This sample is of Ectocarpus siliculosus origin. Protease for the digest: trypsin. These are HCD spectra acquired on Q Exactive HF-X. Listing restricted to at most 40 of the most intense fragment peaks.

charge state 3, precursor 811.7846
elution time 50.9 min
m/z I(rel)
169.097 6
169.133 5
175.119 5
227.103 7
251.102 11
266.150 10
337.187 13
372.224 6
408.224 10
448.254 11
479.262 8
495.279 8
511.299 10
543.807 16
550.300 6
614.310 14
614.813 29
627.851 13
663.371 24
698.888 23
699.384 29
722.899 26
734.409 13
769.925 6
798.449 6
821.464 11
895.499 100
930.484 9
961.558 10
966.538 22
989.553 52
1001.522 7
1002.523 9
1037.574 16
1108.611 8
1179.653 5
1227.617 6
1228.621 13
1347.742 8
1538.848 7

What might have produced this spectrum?
PASIGRPAAPAPPAAAAAPVSTPAAPR [0.99]

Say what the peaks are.
b2 169.097
y1 175.119
int PAP 266.150
int PAAP 337.187
b5-H2O 408.224
y9++ 448.254
int PPAAAA 479.262
b11++ 495.279
y5 511.299
b12++ 543.807
b14++ 627.851
b15++ 663.371
b16++ 698.888
y7 699.384
y16++ 722.899
b17++ 734.409
b18++ 769.925
y8 798.449
b9 821.464
y9 895.499
a11 961.558
y10 966.538
b11 989.553
y11 1037.574
y12 1108.611
y13 1179.653
y15 1347.742
b18 1538.848

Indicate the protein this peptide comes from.
Uncharacterized protein (Esi_0048_0111, D7G2R0), residues 214 to 240.

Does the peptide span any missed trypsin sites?
No missed sites.